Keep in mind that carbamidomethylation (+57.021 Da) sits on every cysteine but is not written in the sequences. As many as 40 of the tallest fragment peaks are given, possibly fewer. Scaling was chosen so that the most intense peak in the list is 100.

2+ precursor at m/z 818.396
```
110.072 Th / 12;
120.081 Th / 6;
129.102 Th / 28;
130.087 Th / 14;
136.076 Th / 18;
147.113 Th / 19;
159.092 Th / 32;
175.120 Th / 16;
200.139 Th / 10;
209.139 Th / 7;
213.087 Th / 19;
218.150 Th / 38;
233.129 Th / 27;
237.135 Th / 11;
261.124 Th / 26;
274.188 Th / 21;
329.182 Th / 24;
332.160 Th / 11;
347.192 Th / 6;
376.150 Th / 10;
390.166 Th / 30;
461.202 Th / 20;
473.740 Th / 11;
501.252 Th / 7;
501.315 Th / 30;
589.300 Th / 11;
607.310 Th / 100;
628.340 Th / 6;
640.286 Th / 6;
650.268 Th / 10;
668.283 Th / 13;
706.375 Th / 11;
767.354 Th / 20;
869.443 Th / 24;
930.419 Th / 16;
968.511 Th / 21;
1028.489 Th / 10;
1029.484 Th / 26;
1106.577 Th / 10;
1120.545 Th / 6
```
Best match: GN[+0.9840]WATHVYVPYEAK [99%]
Mods: deamidation on N2 | Chemical formula: C77H106N18O22 | Monoisotopic mass: 1634.7729 Da | Explained intensity: 78% | Cleavages seen: 7 of 13 | Precursor neutral mass: 1634.777 Da
Annotation:
  110.07 imm(H)
  129.10 y1-H2O
  130.09 y1-NH3
  136.08 imm(Y)
  147.11 y1
  159.09 imm(W)
  200.14 y2-H2O
  209.14 internal-HV-CO
  218.15 y2
  233.13 internal-PY-CO
  237.14 internal-HV
  261.12 internal-PY
  329.18 y3-H2O
  347.19 y3
  390.17 internal-PYE
  461.20 internal-PYEA
  589.30 y5-H2O
  607.31 y5
  640.29 a6
  650.27 b6-H2O
  668.28 b6
  706.38 y6
  767.35 b7
  869.44 y7
  930.42 b8
  968.51 y8
  1029.48 b9

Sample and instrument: Sample origin: Homo sapiens. The digest was prepared with trypsin. Fragmentation method: HCD.